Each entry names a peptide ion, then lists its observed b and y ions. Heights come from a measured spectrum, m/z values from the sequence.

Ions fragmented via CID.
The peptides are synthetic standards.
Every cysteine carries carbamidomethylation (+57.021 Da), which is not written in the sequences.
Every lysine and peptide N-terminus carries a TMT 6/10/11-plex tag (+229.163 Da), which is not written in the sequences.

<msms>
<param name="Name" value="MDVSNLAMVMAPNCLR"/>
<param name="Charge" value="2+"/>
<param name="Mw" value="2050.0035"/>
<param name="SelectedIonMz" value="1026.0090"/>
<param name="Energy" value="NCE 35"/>
<masses>361.211 448.234 476.238 562.277 575.306 581.780 638.322 659.329 662.338 695.344 730.366 738.860 776.381 788.394 861.407 889.465 960.502 1091.543 1162.553 1190.611 1275.637 1321.652 1389.680 1392.689 1476.712 1489.741 1575.780 1690.807 1876.899</masses>
<heights>11 2 70 4 19 2 1 52 10 5 55 4 45 4 61 44 100 86 67 46 21 33 20 40 37 4 38 11 14</heights>
<annotation>"b1" "y3" "b2" "y4" "b3" "y10++" "y11++" "y5" "b4" "y12++" "y6" "y13++" "b5" "y14++" "y7" "b6" "b7" "b8" "y10" "b9" "y11" "b10" "y12" "b11" "y13" "b12" "y14" "y15" "b15"</annotation>
</msms>

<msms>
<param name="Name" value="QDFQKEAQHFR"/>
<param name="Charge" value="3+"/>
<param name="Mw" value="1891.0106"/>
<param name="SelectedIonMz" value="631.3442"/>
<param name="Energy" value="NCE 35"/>
<masses>230.127 322.187 358.229 459.246 473.256 553.324 572.825 587.305 617.845 620.324 636.854 653.364 658.342 710.388 717.393 748.383 767.902 785.923 787.385 859.457 1105.641</masses>
<heights>5 3 5 3 47 8 3 3 26 7 1 6 17 100 23 2 17 24 6 22 1</heights>
<annotation>"y3++" "y2" "b1" "y3" "b2" "b5++" "y7++" "y4" "b6++" "b3" "y8++" "b7++" "y5" "y9++" "b8++" "b4" "y10++" "b9++" "y6" "b10++" "b5"</annotation>
</msms>

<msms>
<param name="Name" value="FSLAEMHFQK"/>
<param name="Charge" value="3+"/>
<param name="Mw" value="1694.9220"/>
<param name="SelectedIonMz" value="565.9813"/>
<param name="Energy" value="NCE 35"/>
<masses>252.671 326.205 376.276 377.239 394.734 460.255 464.271 504.334 523.271 524.776 577.355 596.805 616.837 648.392 651.403 660.834 777.434 788.462 908.475 1045.534</masses>
<heights>2 3 29 8 38 79 2 66 68 8 5 33 2 14 100 17 74 10 55 2</heights>
<annotation>"y2++" "y3++" "y1" "b1" "y4++" "y5++" "b2" "y2" "b7++" "y6++" "b3" "b8++" "y8++" "b4" "y3" "b9++" "b5" "y4" "b6" "b7"</annotation>
</msms>

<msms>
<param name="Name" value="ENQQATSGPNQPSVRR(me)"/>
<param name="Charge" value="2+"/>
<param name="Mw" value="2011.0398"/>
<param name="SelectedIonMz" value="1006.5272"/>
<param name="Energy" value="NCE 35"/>
<masses>345.236 359.213 444.304 473.256 484.275 512.786 556.302 601.314 628.389 642.344 706.374 729.373 756.448 770.403 800.410 827.424 870.490 901.458 912.464 967.543 988.490 1024.565 1045.511 1111.597 1212.644 1256.607 1283.682 1384.665 1411.740 1823.920</masses>
<heights>4 2 1 12 3 2 2 9 4 2 3 25 6 6 10 48 5 33 41 41 100 14 17 9 4 11 11 31 3 40</heights>
<annotation>"y2" "b1" "y3" "b2" "y8++" "y9++" "y10++" "b3" "y5" "y12++" "y13++" "b4" "y6" "y14++" "b5" "y15++" "y7" "b6" "b15++" "y8" "b7" "y9" "b8" "y10" "y11" "b10" "y12" "b11" "y13" "b15"</annotation>
</msms>

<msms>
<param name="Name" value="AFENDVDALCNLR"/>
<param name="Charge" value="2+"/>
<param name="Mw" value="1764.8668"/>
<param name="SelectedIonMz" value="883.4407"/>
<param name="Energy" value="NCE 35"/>
<masses>301.207 402.246 448.276 562.277 577.318 675.361 691.361 746.398 806.388 861.425 905.457 960.493 1020.484 1075.520 1091.521 1189.563 1204.605 1318.606 1364.635 1465.674 1478.678 1591.762</masses>
<heights>8 2 8 5 16 5 5 100 62 11 9 45 84 5 12 15 11 8 4 14 4 6</heights>
<annotation>"b1" "y3" "b2" "y4" "b3" "y5" "b4" "y6" "b5" "y7" "b6" "y8" "b7" "y9" "b8" "y10" "b9" "y11" "b10" "y12" "b11" "b12"</annotation>
</msms>

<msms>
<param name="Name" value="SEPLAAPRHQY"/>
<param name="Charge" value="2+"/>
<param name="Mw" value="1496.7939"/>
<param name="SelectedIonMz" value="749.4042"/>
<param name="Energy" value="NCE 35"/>
<masses>310.140 317.202 446.245 447.199 526.785 543.298 594.838 603.300 656.382 658.867 700.353 727.419 771.390 798.456 842.427 955.511 1051.610 1052.564 1181.606 1188.669</masses>
<heights>1 13 52 14 15 3 13 4 12 37 24 25 16 30 12 3 13 100 9 2</heights>
<annotation>"y2" "b1" "b2" "y3" "y9++" "b3" "b9++" "y4" "b4" "b10++" "y5" "b5" "y6" "b6" "y7" "y8" "b8" "y9" "y10" "b9"</annotation>
</msms>

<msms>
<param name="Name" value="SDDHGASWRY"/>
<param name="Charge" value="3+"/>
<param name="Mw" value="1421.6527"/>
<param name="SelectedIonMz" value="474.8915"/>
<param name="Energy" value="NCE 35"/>
<masses>182.081 306.150 317.202 338.182 342.661 371.172 406.690 432.229 438.709 450.206 496.223 524.262 543.246 547.256 553.736 611.294 621.297 682.331 684.315 739.352 741.336</masses>
<heights>5 1 1 2 59 85 35 100 23 11 88 12 2 80 1 46 16 31 4 90 5</heights>
<annotation>"y1" "y4++" "b1" "y2" "b4++" "b5++" "b6++" "b2" "y7++" "b7++" "y8++" "y3" "b8++" "b3" "y9++" "y4" "b9++" "y5" "b4" "y6" "b5"</annotation>
</msms>

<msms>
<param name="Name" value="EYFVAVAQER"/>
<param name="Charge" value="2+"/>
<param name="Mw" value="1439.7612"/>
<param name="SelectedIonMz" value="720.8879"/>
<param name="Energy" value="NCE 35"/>
<masses>304.162 359.213 432.220 503.257 522.276 602.326 669.345 673.363 768.413 772.431 839.450 919.500 938.518 1009.556 1082.563 1137.614 1266.657</masses>
<heights>4 55 5 22 49 18 62 48 69 45 100 54 69 37 73 13 24</heights>
<annotation>"y2" "b1" "y3" "y4" "b2" "y5" "b3" "y6" "b4" "y7" "b5" "y8" "b6" "b7" "y9" "b8" "b9"</annotation>
</msms>

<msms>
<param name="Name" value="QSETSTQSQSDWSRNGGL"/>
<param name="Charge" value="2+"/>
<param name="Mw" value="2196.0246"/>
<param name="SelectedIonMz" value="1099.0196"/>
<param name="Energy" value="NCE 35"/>
<masses>358.229 574.303 603.321 675.351 762.383 789.400 812.372 863.431 904.427 919.429 920.409 976.451 991.459 1004.962 1033.472 1078.521 1206.550 1293.612 1408.639 1435.656 1594.718 1623.736</masses>
<heights>3 7 1 4 3 12 1 3 2 14 1 100 11 4 5 3 4 3 34 2 1 2</heights>
<annotation>"b1" "b3" "y6" "b4" "b5" "y7" "y15++" "b6" "y8" "b14++" "y17++" "b15++" "y9" "b16++" "b17++" "b8" "y11" "b10" "b11" "y13" "b12" "y15"</annotation>
</msms>